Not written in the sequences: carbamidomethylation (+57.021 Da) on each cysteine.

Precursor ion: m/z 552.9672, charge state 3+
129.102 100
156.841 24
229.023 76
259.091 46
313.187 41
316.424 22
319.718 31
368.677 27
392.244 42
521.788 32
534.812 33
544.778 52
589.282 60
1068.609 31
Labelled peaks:
m/z 589.282: y5
m/z 129.102: b2++ +KK
m/z 392.244: b6++
m/z 1068.609: b9 +VGE
m/z 534.812: b9++
m/z 259.091: y2-H2O
m/z 313.187: int PSK
Top candidate: KKRIQEVGEPSKEE, probability 60%
Precursor neutral mass: 1655.880 Da

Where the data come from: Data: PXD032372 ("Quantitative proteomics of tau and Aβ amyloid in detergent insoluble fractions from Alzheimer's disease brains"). Taxonomy: Homo sapiens. Experimental condition: material: frontal cortex; clinical group: Alzheimer's disease. Enzyme used for proteolysis: Lys-N. MS2 spectra: HCD, acquired on Orbitrap Eclipse.